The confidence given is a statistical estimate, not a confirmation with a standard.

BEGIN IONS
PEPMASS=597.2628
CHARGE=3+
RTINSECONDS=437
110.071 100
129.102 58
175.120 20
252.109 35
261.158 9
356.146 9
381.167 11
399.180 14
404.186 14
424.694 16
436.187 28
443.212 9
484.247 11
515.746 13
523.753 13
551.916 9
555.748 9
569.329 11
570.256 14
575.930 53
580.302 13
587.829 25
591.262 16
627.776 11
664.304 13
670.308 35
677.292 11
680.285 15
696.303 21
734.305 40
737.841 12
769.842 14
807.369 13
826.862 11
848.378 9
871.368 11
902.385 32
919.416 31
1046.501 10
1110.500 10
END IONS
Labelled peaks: 110.071: imm(H), 175.120: y1, 252.109: b2, 381.167: b3-H2O, 399.180: b3, 404.186: y7-CH4SO++, 424.694: b8++, 436.187: y7++, 443.212: y3, 523.753: y10-CH4SO++, 555.748: y10++, 575.930: precursor-CH4SO+++, 591.262: precursor-H2O+++, 627.776: y12++, 664.304: y13-CH4SO++, 670.308: y6-CH4SO, 677.292: y5, 680.285: b6, 696.303: y13++, 734.305: y6, 737.841: y14-CH4SO++, 769.842: y14++, 807.369: y7-CH4SO, 826.862: y15++, 848.378: b8, 871.368: y7, 902.385: b9-NH3, 919.416: b9, 1046.501: y10-CH4SO, 1110.500: y10
Top hit: HNFHGSPAAHGSM(ox)MHR
Estimated confidence: favoured, 75%
Alternatives: HNFHGSPAAHGSMM(ox)HR (outside chance, 25%)
Source protein: Large ribosomal subunit protein uL3 (rplC, B2UMU0)
Protein positions: 128-143
Species: Akkermansia muciniphila
Precursor neutral mass: 1788.767 Da

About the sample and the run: The sample derives from Akkermansia muciniphila ATCC BAA-835. Recorded for this sample: strain: MucT (ATCC BAA-835); material: cells; medium: basal medium; treatment: vehicle control; time: 12 h. Digestion: trypsin. Recorded with HCD fragmentation (instrument: Orbitrap Exploris 480).